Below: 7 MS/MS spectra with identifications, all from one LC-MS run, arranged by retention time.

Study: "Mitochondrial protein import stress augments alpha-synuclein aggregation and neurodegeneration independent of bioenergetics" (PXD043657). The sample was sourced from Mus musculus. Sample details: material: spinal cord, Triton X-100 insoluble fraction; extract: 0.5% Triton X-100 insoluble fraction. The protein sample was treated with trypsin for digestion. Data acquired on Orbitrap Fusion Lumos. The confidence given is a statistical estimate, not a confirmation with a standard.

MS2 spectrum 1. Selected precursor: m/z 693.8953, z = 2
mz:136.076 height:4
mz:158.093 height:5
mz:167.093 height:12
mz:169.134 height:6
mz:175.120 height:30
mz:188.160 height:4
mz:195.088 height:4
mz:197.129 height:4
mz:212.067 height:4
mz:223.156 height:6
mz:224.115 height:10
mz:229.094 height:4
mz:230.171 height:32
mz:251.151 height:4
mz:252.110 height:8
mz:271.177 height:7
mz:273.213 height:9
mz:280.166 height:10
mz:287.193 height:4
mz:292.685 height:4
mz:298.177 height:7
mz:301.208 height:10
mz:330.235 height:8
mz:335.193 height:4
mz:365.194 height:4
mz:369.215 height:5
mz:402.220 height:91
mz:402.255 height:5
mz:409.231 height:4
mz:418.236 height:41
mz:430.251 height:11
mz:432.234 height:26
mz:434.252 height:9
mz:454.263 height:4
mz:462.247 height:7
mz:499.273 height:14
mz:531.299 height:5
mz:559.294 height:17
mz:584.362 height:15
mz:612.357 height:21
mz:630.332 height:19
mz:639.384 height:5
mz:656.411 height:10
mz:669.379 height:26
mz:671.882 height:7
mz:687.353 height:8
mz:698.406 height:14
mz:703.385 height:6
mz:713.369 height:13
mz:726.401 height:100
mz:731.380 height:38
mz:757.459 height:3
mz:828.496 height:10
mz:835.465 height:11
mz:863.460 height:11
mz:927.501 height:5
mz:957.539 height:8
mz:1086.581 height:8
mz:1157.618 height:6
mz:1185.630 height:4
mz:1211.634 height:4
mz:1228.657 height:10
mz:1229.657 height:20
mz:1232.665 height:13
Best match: [+229.1629]-AEEATPVTALR, probability 99%
Mass error: +3.1 ppm | Residues the ladder does not order: P6-V7, T8-L10
Matched peaks:
mz:136.076 height:4 ann:?
mz:158.093 height:5 ann:y1-NH3
mz:167.093 height:12 ann:?
mz:169.134 height:6 ann:?
mz:175.120 height:30 ann:y1
mz:188.160 height:4 ann:?
mz:195.088 height:4 ann:?
mz:197.129 height:4 ann:?
mz:212.067 height:4 ann:?
mz:223.156 height:6 ann:?
mz:224.115 height:10 ann:?
mz:229.094 height:4 ann:?
mz:230.171 height:32 ann:whole tag
mz:251.151 height:4 ann:?
mz:252.110 height:8 ann:?
mz:271.177 height:7 ann:y2-NH3
mz:273.213 height:9 ann:a1
mz:280.166 height:10 ann:TPV-H2O internal
mz:287.193 height:4 ann:?
mz:292.685 height:4 ann:?
mz:298.177 height:7 ann:TPV internal
mz:301.208 height:10 ann:b1
mz:330.235 height:8 ann:?
mz:335.193 height:4 ann:?
mz:365.194 height:4 ann:?
mz:369.215 height:5 ann:ATPV internal
mz:402.220 height:91 ann:?
mz:402.255 height:5 ann:a2
mz:409.231 height:4 ann:?
mz:418.236 height:41 ann:?
mz:430.251 height:11 ann:b2
mz:432.234 height:26 ann:?
mz:434.252 height:9 ann:?
mz:454.263 height:4 ann:?
mz:462.247 height:7 ann:?
mz:499.273 height:14 ann:?
mz:531.299 height:5 ann:a3
mz:559.294 height:17 ann:b3
mz:584.362 height:15 ann:?
mz:612.357 height:21 ann:?
mz:630.332 height:19 ann:b4
mz:639.384 height:5 ann:y6-NH3
mz:656.411 height:10 ann:y6
mz:669.379 height:26 ann:?
mz:671.882 height:7 ann:?
mz:687.353 height:8 ann:?
mz:698.406 height:14 ann:?
mz:703.385 height:6 ann:a5
mz:713.369 height:13 ann:b5-H2O
mz:726.401 height:100 ann:?
mz:731.380 height:38 ann:b5
mz:757.459 height:3 ann:y7
mz:828.496 height:10 ann:y8
mz:835.465 height:11 ann:?
mz:863.460 height:11 ann:?
mz:927.501 height:5 ann:b7
mz:957.539 height:8 ann:y9
mz:1086.581 height:8 ann:y10
mz:1157.618 height:6 ann:?
mz:1185.630 height:4 ann:?
mz:1211.634 height:4 ann:?
mz:1228.657 height:10 ann:?
mz:1229.657 height:20 ann:?
mz:1232.665 height:13 ann:?

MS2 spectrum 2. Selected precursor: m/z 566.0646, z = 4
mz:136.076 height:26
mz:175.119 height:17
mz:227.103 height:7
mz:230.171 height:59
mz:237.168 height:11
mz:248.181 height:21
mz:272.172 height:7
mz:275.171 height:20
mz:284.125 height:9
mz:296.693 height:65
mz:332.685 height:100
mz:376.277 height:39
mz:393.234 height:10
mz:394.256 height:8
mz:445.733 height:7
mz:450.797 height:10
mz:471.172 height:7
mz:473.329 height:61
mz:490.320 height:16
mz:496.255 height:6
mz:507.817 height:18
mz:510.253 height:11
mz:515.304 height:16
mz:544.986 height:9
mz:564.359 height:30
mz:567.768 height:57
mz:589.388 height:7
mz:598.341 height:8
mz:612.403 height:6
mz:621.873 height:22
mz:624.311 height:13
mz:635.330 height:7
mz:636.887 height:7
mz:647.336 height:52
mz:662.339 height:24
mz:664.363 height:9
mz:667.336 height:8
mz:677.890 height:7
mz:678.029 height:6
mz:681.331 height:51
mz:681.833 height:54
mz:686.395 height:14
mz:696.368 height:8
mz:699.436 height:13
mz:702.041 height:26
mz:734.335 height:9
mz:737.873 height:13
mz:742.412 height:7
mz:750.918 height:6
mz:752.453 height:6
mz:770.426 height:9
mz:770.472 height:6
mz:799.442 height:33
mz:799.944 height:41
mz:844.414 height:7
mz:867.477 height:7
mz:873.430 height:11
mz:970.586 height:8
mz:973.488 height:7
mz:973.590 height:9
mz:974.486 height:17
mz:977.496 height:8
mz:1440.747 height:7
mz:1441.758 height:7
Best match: [+229.1629]-YRDPEEDLNLASRPK[+229.1629], probability 99%
Mass error: +3.3 ppm | Protein: G-protein coupled receptor-associated sorting protein 2 (Gprasp2, Q8BUY8) | Position in protein: 466-480 | Residues the ladder does not order: A11-R13
Matched peaks:
mz:136.076 height:26 ann:imm Y
mz:175.119 height:17 ann:?
mz:227.103 height:7 ann:PE internal
mz:230.171 height:59 ann:whole tag
mz:237.168 height:11 ann:y2++
mz:248.181 height:21 ann:?
mz:272.172 height:7 ann:?
mz:275.171 height:20 ann:b2++
mz:284.125 height:9 ann:?
mz:296.693 height:65 ann:?
mz:332.685 height:100 ann:b3++
mz:376.277 height:39 ann:y1
mz:393.234 height:10 ann:b1
mz:394.256 height:8 ann:y5++
mz:445.733 height:7 ann:b5++
mz:450.797 height:10 ann:y6++
mz:471.172 height:7 ann:DPEE internal
mz:473.329 height:61 ann:y2
mz:490.320 height:16 ann:?
mz:496.255 height:6 ann:?
mz:507.817 height:18 ann:y7++
mz:510.253 height:11 ann:b6++
mz:515.304 height:16 ann:?
mz:544.986 height:9 ann:?
mz:564.359 height:30 ann:y8++
mz:567.768 height:57 ann:b7++
mz:589.388 height:7 ann:?
mz:598.341 height:8 ann:?
mz:612.403 height:6 ann:y3-NH3
mz:621.873 height:22 ann:y9++
mz:624.311 height:13 ann:b8++
mz:635.330 height:7 ann:?
mz:636.887 height:7 ann:?
mz:647.336 height:52 ann:b3-NH3
mz:662.339 height:24 ann:?
mz:664.363 height:9 ann:b3
mz:667.336 height:8 ann:?
mz:677.890 height:7 ann:?
mz:678.029 height:6 ann:?
mz:681.331 height:51 ann:b9++
mz:681.833 height:54 ann:b9++ iso1
mz:686.395 height:14 ann:y10++
mz:696.368 height:8 ann:?
mz:699.436 height:13 ann:y4-NH3
mz:702.041 height:26 ann:?
mz:734.335 height:9 ann:?
mz:737.873 height:13 ann:b10++
mz:742.412 height:7 ann:?
mz:750.918 height:6 ann:y11++
mz:752.453 height:6 ann:?
mz:770.426 height:9 ann:?
mz:770.472 height:6 ann:y5-NH3
mz:799.442 height:33 ann:y12++
mz:799.944 height:41 ann:y12++ iso1
mz:844.414 height:7 ann:?
mz:867.477 height:7 ann:?
mz:873.430 height:11 ann:b5-NH3
mz:970.586 height:8 ann:?
mz:973.488 height:7 ann:?
mz:973.590 height:9 ann:?
mz:974.486 height:17 ann:?
mz:977.496 height:8 ann:?
mz:1440.747 height:7 ann:?
mz:1441.758 height:7 ann:?

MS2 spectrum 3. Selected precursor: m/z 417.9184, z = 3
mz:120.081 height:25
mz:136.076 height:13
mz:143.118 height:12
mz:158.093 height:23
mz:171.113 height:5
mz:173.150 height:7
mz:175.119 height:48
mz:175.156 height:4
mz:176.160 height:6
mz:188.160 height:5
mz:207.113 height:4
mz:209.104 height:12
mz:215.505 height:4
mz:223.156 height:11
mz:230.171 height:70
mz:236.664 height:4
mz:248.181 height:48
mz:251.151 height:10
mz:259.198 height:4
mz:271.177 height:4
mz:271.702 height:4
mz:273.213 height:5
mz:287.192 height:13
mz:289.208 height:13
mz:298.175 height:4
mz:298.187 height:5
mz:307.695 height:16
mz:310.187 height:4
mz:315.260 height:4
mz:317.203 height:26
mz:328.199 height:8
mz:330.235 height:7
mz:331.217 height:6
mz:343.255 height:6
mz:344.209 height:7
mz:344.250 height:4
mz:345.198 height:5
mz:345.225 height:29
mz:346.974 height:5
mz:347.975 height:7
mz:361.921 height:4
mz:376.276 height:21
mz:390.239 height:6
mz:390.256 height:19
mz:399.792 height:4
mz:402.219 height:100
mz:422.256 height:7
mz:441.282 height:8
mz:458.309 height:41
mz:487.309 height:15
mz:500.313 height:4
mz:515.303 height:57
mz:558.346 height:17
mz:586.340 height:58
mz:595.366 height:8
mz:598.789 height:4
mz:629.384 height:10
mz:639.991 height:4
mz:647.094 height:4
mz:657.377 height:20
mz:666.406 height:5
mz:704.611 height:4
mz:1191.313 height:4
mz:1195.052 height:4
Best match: [+229.1629]-GDLAAHLGLR, probability 99%
Mass error: +2.8 ppm | Protein: Microtubule cross-linking factor 1 (Mtcl1, Q3UHU5) | Position in protein: 721-730 | Residues the ladder does not order: G8-L9
Matched peaks:
mz:120.081 height:25 ann:?
mz:136.076 height:13 ann:?
mz:143.118 height:12 ann:LG-CO internal
mz:158.093 height:23 ann:y1-NH3
mz:171.113 height:5 ann:LG internal
mz:173.150 height:7 ann:?
mz:175.119 height:48 ann:y1
mz:175.156 height:4 ann:?
mz:176.160 height:6 ann:?
mz:188.160 height:5 ann:?
mz:207.113 height:4 ann:?
mz:209.104 height:12 ann:AH internal
mz:215.505 height:4 ann:?
mz:223.156 height:11 ann:HL-CO internal
mz:230.171 height:70 ann:whole tag
mz:236.664 height:4 ann:?
mz:248.181 height:48 ann:?
mz:251.151 height:10 ann:HL internal
mz:259.198 height:4 ann:a1
mz:271.177 height:4 ann:y2-NH3
mz:271.702 height:4 ann:?
mz:273.213 height:5 ann:?
mz:287.192 height:13 ann:b1
mz:289.208 height:13 ann:?
mz:298.175 height:4 ann:?
mz:298.187 height:5 ann:y5++
mz:307.695 height:16 ann:?
mz:310.187 height:4 ann:?
mz:315.260 height:4 ann:?
mz:317.203 height:26 ann:?
mz:328.199 height:8 ann:y3-NH3
mz:330.235 height:7 ann:?
mz:331.217 height:6 ann:?
mz:343.255 height:6 ann:?
mz:344.209 height:7 ann:?
mz:344.250 height:4 ann:?
mz:345.198 height:5 ann:?
mz:345.225 height:29 ann:y3
mz:346.974 height:5 ann:?
mz:347.975 height:7 ann:?
mz:361.921 height:4 ann:?
mz:376.276 height:21 ann:?
mz:390.239 height:6 ann:?
mz:390.256 height:19 ann:?
mz:399.792 height:4 ann:?
mz:402.219 height:100 ann:b2
mz:422.256 height:7 ann:?
mz:441.282 height:8 ann:y4-NH3
mz:458.309 height:41 ann:y4
mz:487.309 height:15 ann:a3
mz:500.313 height:4 ann:?
mz:515.303 height:57 ann:b3
mz:558.346 height:17 ann:a4
mz:586.340 height:58 ann:b4
mz:595.366 height:8 ann:y5
mz:598.789 height:4 ann:?
mz:629.384 height:10 ann:a5
mz:639.991 height:4 ann:?
mz:647.094 height:4 ann:?
mz:657.377 height:20 ann:b5
mz:666.406 height:5 ann:y6
mz:704.611 height:4 ann:?
mz:1191.313 height:4 ann:?
mz:1195.052 height:4 ann:?

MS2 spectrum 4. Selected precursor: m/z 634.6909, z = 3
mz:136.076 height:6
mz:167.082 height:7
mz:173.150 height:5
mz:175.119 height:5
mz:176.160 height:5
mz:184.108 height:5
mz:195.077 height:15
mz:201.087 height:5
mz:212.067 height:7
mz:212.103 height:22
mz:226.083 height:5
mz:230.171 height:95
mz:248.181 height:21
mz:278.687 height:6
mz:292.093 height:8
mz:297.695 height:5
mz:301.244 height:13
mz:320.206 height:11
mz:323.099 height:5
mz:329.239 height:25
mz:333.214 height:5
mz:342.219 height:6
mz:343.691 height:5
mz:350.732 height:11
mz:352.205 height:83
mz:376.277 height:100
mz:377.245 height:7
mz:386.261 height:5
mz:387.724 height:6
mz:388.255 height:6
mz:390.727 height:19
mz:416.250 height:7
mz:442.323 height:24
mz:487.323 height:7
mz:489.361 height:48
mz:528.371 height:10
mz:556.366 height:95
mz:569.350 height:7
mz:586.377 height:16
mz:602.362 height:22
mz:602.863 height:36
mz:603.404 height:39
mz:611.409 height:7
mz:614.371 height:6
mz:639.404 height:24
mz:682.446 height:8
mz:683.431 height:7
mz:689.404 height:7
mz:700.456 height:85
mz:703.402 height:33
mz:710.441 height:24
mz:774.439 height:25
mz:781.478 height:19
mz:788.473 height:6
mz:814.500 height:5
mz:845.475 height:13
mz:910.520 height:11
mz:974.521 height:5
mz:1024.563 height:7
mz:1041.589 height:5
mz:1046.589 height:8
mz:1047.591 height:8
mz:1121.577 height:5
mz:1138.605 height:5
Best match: [+229.1629]-VLNM[+15.9949]AAENNPNIK[+229.1629], probability 99%
Mass error: +3.3 ppm | Residues the ladder does not order: none
Matched peaks:
mz:136.076 height:6 ann:?
mz:167.082 height:7 ann:?
mz:173.150 height:5 ann:?
mz:175.119 height:5 ann:?
mz:176.160 height:5 ann:?
mz:184.108 height:5 ann:NP-CO internal
mz:195.077 height:15 ann:?
mz:201.087 height:5 ann:AE internal
mz:212.067 height:7 ann:?
mz:212.103 height:22 ann:NP internal
mz:226.083 height:5 ann:?
mz:230.171 height:95 ann:whole tag
mz:248.181 height:21 ann:?
mz:278.687 height:6 ann:?
mz:292.093 height:8 ann:?
mz:297.695 height:5 ann:?
mz:301.244 height:13 ann:a1
mz:320.206 height:11 ann:?
mz:323.099 height:5 ann:?
mz:329.239 height:25 ann:b1
mz:333.214 height:5 ann:?
mz:342.219 height:6 ann:y4-NH3++
mz:343.691 height:5 ann:?
mz:350.732 height:11 ann:y4++
mz:352.205 height:83 ann:?
mz:376.277 height:100 ann:y1
mz:377.245 height:7 ann:?
mz:386.261 height:5 ann:?
mz:387.724 height:6 ann:?
mz:388.255 height:6 ann:?
mz:390.727 height:19 ann:?
mz:416.250 height:7 ann:?
mz:442.323 height:24 ann:b2
mz:487.323 height:7 ann:?
mz:489.361 height:48 ann:y2
mz:528.371 height:10 ann:a3
mz:556.366 height:95 ann:b3
mz:569.350 height:7 ann:?
mz:586.377 height:16 ann:y3-NH3
mz:602.362 height:22 ann:?
mz:602.863 height:36 ann:?
mz:603.404 height:39 ann:y3
mz:611.409 height:7 ann:?
mz:614.371 height:6 ann:?
mz:639.404 height:24 ann:b4-CH4SO
mz:682.446 height:8 ann:y4-H2O
mz:683.431 height:7 ann:y4-NH3
mz:689.404 height:7 ann:?
mz:700.456 height:85 ann:y4
mz:703.402 height:33 ann:b4
mz:710.441 height:24 ann:b5-CH4SO
mz:774.439 height:25 ann:b5
mz:781.478 height:19 ann:b6-CH4SO
mz:788.473 height:6 ann:?
mz:814.500 height:5 ann:y5
mz:845.475 height:13 ann:b6
mz:910.520 height:11 ann:b7-CH4SO
mz:974.521 height:5 ann:b7
mz:1024.563 height:7 ann:b8-CH4SO
mz:1041.589 height:5 ann:?
mz:1046.589 height:8 ann:?
mz:1047.591 height:8 ann:?
mz:1121.577 height:5 ann:?
mz:1138.605 height:5 ann:b9-CH4SO

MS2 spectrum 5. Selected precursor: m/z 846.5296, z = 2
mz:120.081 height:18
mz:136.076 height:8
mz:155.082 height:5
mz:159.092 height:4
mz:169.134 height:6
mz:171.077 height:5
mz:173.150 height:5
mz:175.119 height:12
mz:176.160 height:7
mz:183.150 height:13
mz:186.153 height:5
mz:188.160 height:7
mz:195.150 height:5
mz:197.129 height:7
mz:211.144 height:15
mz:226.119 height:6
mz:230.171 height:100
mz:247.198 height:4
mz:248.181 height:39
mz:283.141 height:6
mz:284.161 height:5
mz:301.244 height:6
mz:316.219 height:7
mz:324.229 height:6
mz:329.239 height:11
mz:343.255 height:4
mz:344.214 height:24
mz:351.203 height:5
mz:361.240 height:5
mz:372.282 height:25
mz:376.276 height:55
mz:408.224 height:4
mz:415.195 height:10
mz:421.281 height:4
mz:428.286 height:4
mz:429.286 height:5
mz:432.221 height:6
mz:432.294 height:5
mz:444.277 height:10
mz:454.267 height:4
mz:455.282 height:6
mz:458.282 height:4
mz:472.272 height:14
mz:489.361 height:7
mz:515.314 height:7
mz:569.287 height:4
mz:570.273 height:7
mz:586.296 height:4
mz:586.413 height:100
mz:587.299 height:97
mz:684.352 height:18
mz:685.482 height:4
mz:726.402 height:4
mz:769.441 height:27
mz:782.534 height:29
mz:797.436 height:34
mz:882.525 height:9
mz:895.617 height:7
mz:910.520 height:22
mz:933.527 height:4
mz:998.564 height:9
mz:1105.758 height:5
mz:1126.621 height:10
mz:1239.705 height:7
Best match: [+229.1629]-NQDPIIPVPLK[+229.1629], probability 99%
Mass error: +3.5 ppm | Protein: Microtubule-associated protein 6 (Map6, Q7TSJ2) | Position in protein: 841-851 | Residues the ladder does not order: none
Matched peaks:
mz:120.081 height:18 ann:?
mz:136.076 height:8 ann:?
mz:155.082 height:5 ann:?
mz:159.092 height:4 ann:?
mz:169.134 height:6 ann:PV-CO internal
mz:171.077 height:5 ann:?
mz:173.150 height:5 ann:?
mz:175.119 height:12 ann:?
mz:176.160 height:7 ann:?
mz:183.150 height:13 ann:PI-CO internal
mz:186.153 height:5 ann:?
mz:188.160 height:7 ann:?
mz:195.150 height:5 ann:?
mz:197.129 height:7 ann:PV internal
mz:211.144 height:15 ann:PI internal
mz:226.119 height:6 ann:?
mz:230.171 height:100 ann:whole tag
mz:247.198 height:4 ann:?
mz:248.181 height:39 ann:?
mz:283.141 height:6 ann:?
mz:284.161 height:5 ann:?
mz:301.244 height:6 ann:?
mz:316.219 height:7 ann:a1
mz:324.229 height:6 ann:PII internal
mz:329.239 height:11 ann:?
mz:343.255 height:4 ann:?
mz:344.214 height:24 ann:b1
mz:351.203 height:5 ann:?
mz:361.240 height:5 ann:?
mz:372.282 height:25 ann:?
mz:376.276 height:55 ann:y1
mz:408.224 height:4 ann:?
mz:415.195 height:10 ann:?
mz:421.281 height:4 ann:PIIP internal
mz:428.286 height:4 ann:?
mz:429.286 height:5 ann:?
mz:432.221 height:6 ann:?
mz:432.294 height:5 ann:?
mz:444.277 height:10 ann:a2
mz:454.267 height:4 ann:?
mz:455.282 height:6 ann:?
mz:458.282 height:4 ann:?
mz:472.272 height:14 ann:b2
mz:489.361 height:7 ann:y2
mz:515.314 height:7 ann:?
mz:569.287 height:4 ann:b3-H2O
mz:570.273 height:7 ann:b3-NH3
mz:586.296 height:4 ann:?
mz:586.413 height:100 ann:y3
mz:587.299 height:97 ann:b3
mz:684.352 height:18 ann:b4
mz:685.482 height:4 ann:y4
mz:726.402 height:4 ann:?
mz:769.441 height:27 ann:a5
mz:782.534 height:29 ann:y5
mz:797.436 height:34 ann:b5
mz:882.525 height:9 ann:a6
mz:895.617 height:7 ann:y6
mz:910.520 height:22 ann:b6
mz:933.527 height:4 ann:?
mz:998.564 height:9 ann:?
mz:1105.758 height:5 ann:y8
mz:1126.621 height:10 ann:?
mz:1239.705 height:7 ann:?

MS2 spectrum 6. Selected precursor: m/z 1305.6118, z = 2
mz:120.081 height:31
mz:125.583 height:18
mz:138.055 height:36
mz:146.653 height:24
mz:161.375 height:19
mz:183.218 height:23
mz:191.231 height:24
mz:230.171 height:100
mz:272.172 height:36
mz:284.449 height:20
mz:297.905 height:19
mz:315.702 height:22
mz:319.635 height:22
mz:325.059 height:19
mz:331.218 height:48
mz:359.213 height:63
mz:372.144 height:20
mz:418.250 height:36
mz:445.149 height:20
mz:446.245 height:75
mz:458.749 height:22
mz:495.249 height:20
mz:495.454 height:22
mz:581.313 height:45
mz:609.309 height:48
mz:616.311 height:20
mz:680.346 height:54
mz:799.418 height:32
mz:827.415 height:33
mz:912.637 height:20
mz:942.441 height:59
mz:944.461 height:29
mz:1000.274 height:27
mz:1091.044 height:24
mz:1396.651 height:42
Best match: [+229.1629]-ESYAFDGSQPPEEFGFSFSPR, probability 90%
Mass error: +6.8 ppm | Protein: HCLS1-associated protein X-1 (Hax1, O35387) | Position in protein: 51-71 | Residues the ladder does not order: G7-Q9, P10-E13, F14-S19, P20-R21
Matched peaks:
mz:120.081 height:31 ann:imm F
mz:125.583 height:18 ann:?
mz:138.055 height:36 ann:?
mz:146.653 height:24 ann:?
mz:161.375 height:19 ann:?
mz:183.218 height:23 ann:?
mz:191.231 height:24 ann:?
mz:230.171 height:100 ann:whole tag
mz:272.172 height:36 ann:y2
mz:284.449 height:20 ann:?
mz:297.905 height:19 ann:?
mz:315.702 height:22 ann:?
mz:319.635 height:22 ann:?
mz:325.059 height:19 ann:?
mz:331.218 height:48 ann:a1
mz:359.213 height:63 ann:b1
mz:372.144 height:20 ann:?
mz:418.250 height:36 ann:a2
mz:445.149 height:20 ann:?
mz:446.245 height:75 ann:b2
mz:458.749 height:22 ann:?
mz:495.249 height:20 ann:?
mz:495.454 height:22 ann:?
mz:581.313 height:45 ann:a3
mz:609.309 height:48 ann:b3
mz:616.311 height:20 ann:?
mz:680.346 height:54 ann:b4
mz:799.418 height:32 ann:a5
mz:827.415 height:33 ann:b5
mz:912.637 height:20 ann:?
mz:942.441 height:59 ann:b6
mz:944.461 height:29 ann:y8
mz:1000.274 height:27 ann:?
mz:1091.044 height:24 ann:?
mz:1396.651 height:42 ann:y12

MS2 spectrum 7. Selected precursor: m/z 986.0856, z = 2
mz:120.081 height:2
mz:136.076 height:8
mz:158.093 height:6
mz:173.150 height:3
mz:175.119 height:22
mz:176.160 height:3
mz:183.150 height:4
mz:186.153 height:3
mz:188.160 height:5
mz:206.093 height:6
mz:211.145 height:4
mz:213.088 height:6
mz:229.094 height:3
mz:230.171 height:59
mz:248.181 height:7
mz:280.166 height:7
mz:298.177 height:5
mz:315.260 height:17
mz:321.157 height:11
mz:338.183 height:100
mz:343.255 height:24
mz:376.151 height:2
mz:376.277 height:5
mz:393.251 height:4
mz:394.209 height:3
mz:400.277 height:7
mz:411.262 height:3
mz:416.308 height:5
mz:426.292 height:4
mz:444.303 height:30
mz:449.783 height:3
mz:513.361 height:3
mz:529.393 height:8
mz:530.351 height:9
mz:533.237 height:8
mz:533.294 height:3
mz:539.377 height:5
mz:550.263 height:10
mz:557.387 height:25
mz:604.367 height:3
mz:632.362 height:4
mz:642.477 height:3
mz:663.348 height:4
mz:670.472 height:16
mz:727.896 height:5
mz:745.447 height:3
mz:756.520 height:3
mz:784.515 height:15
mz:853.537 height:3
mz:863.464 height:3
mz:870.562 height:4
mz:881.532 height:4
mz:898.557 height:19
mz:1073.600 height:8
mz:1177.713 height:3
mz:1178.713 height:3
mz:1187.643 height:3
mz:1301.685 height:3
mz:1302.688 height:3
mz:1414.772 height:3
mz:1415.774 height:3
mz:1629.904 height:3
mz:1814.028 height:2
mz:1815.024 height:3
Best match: [+229.1629]-LTLLNNPLSIIPDYR, probability 99%
Mass error: +8.3 ppm | Protein: Nischarin (Nisch, Q80TM9) | Position in protein: 409-423 | Residues the ladder does not order: P7-L8, S9-I10, P12-D13
Matched peaks:
mz:120.081 height:2 ann:?
mz:136.076 height:8 ann:imm Y
mz:158.093 height:6 ann:y1-NH3
mz:173.150 height:3 ann:?
mz:175.119 height:22 ann:y1
mz:176.160 height:3 ann:?
mz:183.150 height:4 ann:PL-CO internal
mz:186.153 height:3 ann:?
mz:188.160 height:5 ann:?
mz:206.093 height:6 ann:?
mz:211.145 height:4 ann:PL internal
mz:213.088 height:6 ann:PD internal
mz:229.094 height:3 ann:NN internal
mz:230.171 height:59 ann:whole tag
mz:248.181 height:7 ann:?
mz:280.166 height:7 ann:PLS-H2O internal
mz:298.177 height:5 ann:PLS internal
mz:315.260 height:17 ann:a1
mz:321.157 height:11 ann:y2-NH3
mz:338.183 height:100 ann:y2
mz:343.255 height:24 ann:b1
mz:376.151 height:2 ann:PDY internal
mz:376.277 height:5 ann:?
mz:393.251 height:4 ann:?
mz:394.209 height:3 ann:?
mz:400.277 height:7 ann:?
mz:411.262 height:3 ann:PLSI internal
mz:416.308 height:5 ann:a2
mz:426.292 height:4 ann:b2-H2O
mz:444.303 height:30 ann:b2
mz:449.783 height:3 ann:?
mz:513.361 height:3 ann:?
mz:529.393 height:8 ann:a3
mz:530.351 height:9 ann:?
mz:533.237 height:8 ann:y4-NH3
mz:533.294 height:3 ann:?
mz:539.377 height:5 ann:b3-H2O
mz:550.263 height:10 ann:y4
mz:557.387 height:25 ann:b3
mz:604.367 height:3 ann:?
mz:632.362 height:4 ann:?
mz:642.477 height:3 ann:a4
mz:663.348 height:4 ann:y5
mz:670.472 height:16 ann:b4
mz:727.896 height:5 ann:?
mz:745.447 height:3 ann:?
mz:756.520 height:3 ann:a5
mz:784.515 height:15 ann:b5
mz:853.537 height:3 ann:?
mz:863.464 height:3 ann:y7
mz:870.562 height:4 ann:a6
mz:881.532 height:4 ann:b6-NH3
mz:898.557 height:19 ann:b6
mz:1073.600 height:8 ann:y9
mz:1177.713 height:3 ann:b9-H2O
mz:1178.713 height:3 ann:b9-H2O iso1
mz:1187.643 height:3 ann:y10
mz:1301.685 height:3 ann:y11
mz:1302.688 height:3 ann:y11 iso1
mz:1414.772 height:3 ann:y12
mz:1415.774 height:3 ann:y12 iso1
mz:1629.904 height:3 ann:?
mz:1814.028 height:2 ann:?
mz:1815.024 height:3 ann:?